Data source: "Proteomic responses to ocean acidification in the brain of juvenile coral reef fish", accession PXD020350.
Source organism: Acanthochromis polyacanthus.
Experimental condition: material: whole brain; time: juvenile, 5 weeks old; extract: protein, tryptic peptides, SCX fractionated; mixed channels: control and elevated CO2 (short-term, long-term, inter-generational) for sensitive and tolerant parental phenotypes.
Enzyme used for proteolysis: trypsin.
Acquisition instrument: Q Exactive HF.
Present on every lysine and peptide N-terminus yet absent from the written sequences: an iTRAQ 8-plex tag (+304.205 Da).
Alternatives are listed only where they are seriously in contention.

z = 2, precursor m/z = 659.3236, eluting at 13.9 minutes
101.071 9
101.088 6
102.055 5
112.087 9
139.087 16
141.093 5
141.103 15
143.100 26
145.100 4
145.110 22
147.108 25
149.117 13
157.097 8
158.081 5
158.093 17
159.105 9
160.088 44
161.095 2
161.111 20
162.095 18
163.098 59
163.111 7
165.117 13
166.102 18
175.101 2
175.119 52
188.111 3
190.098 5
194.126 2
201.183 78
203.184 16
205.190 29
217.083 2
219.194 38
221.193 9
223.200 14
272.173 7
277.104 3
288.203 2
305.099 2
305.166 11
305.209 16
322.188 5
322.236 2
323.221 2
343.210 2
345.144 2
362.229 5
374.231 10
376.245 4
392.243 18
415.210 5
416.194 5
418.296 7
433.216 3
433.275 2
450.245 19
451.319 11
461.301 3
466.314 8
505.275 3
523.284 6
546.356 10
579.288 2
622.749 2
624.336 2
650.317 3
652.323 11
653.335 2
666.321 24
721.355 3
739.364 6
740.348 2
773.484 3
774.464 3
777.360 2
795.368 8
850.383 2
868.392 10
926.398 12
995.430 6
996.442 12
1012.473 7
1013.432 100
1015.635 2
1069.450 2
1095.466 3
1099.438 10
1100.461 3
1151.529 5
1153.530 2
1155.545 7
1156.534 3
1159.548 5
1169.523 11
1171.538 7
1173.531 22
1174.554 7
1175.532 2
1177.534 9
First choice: SMESEQFR, firm, 99%
Modified residues: only the fixed ones; Formula: C48[13C]7H88N15[15N]O19S; Mass error: -0.8 ppm; Matched intensity: 24%; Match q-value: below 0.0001; Measured neutral mass: 1316.633 Da
Marked peaks: 175.119: y1, 322.188: y2, 450.245: y3, 579.288: y4, 666.321: y5, 795.368: y6, 926.398: y7, 392.243: b1, 523.284: b2, 652.323: b3, 739.364: b4, 868.392: b5, 996.442: b6, 158.093: y1-NH3, 305.166: y2-NH3, 433.216: y3-NH3, 777.360: y6-H2O, 505.275: b2-H2O, 721.355: b4-H2O, 850.383: b5-H2O, 624.336: a3, 650.317: parent-H2O 2+, 101.071: Imm-Q, 102.055: Imm-E, 112.087: Imm-R-NH3, 305.209: tag ion